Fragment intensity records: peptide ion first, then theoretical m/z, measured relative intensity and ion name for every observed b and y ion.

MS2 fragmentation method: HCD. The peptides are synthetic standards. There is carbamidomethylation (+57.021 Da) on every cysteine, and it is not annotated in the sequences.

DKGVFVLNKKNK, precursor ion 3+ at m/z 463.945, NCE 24
    573.853|100 y10++
    565.340|17 b10++
    495.808|13 y8++
    646.356|13 b6
    244.129|11 b2
    547.287|9 b5
    744.473|6 y6
    545.343|5 y9++
    622.362|5 b11++
    372.740|4 y6++
    389.251|4 y3
    261.156|3 y2
    400.219|3 b4
    517.346|3 y4
    147.113|2 y1
    316.198|2 y5++
    422.274|2 y7++
    759.440|2 b7
    843.541|2 y7

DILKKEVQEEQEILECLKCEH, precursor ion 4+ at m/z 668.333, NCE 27
    814.738|100 y19+++
    156.077|75 y1
    229.118|50 b2
    665.810|50 y10++
    729.839|50 y11++
    735.378|50 b12++
    777.044|50 y18+++
    791.920|50 b13++
    858.882|50 y13++
    544.747|25 y8++
    794.361|25 y12++

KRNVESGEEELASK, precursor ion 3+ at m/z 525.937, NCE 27
    676.351|100 y6
    547.309|61 y5
    305.182|47 y3
    234.145|43 y2
    418.266|39 y4
    627.357|33 b5
    714.389|31 b6
    450.730|30 b8++
    862.415|30 y8
    949.447|27 y9
    515.252|25 b9++
    147.113|24 y1
    805.394|23 y7
    771.411|22 b7
    900.453|20 b8
    314.182|19 b5++
    357.698|16 b6++
    386.209|16 b7++
    636.315|13 b11++
    579.773|12 b10++
    431.711|10 y8++
    724.355|9 y13++
    475.227|8 y9++
    498.315|6 b4

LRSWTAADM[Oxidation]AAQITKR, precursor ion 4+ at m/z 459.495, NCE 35
    716.441|100 y6
    645.404|93 y5
    787.478|90 y7
    175.119|86 y1
    404.262|70 y3
    715.389|68 b6
    517.346|67 y4
    644.352|67 b5
    525.274|65 y9++
    543.304|51 b4
    394.243|48 y7++
    467.761|45 y8++
    560.793|31 y10++
    358.724|30 y6++
    303.214|27 y2
    596.311|20 y11++
    270.192|17 b2
    357.224|16 b3
    786.426|11 b7
    901.453|11 b8
    312.176|8 y8+++
    322.679|8 b5++
    934.514|6 y8
    323.206|5 y5++

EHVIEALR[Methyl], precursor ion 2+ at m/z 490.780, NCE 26
    714.451|100 y6
    615.382|98 y5
    267.109|72 b2
    502.298|44 y4
    366.177|43 b3
    426.259|32 y7++
    373.256|16 y3
    189.135|8 y1
    479.261|4 b4
    302.219|3 y2
    608.304|2 b5
    679.341|2 b6

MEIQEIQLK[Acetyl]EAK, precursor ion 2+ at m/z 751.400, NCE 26
    261.090|100 b2
    1000.567|83 y8
    1128.626|64 y9
    871.525|54 y7
    758.441|51 y6
    621.359|29 y10++
    1241.710|29 y10
    374.174|26 b3
    630.382|25 y5
    517.298|24 y4
    631.276|20 b5
    347.193|16 y3
    564.817|13 y9++
    502.233|12 b4
    218.150|10 y2
    744.360|10 b6
    147.113|6 y1
    985.502|4 b8
    1370.753|4 y11
    1155.608|3 b9
    436.266|1 y7++
    685.880|1 y11++
    1284.650|1 b10
    1355.688|1 b11

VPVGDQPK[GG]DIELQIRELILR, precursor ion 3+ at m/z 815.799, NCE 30
    925.547|100 y14++
    1075.600|94 y17++
    1125.134|57 y18++
    989.576|43 y15++
    197.128|34 b2
    698.438|28 y11++
    1047.089|21 y16++
    175.119|13 y1
    596.304|13 b6
    468.245|11 b5
    577.374|11 y9++
    1173.661|11 y19++
    296.197|9 b3
    353.218|9 b4
    755.951|9 y12++
    877.020|6 y13++
    1136.139|4 b19++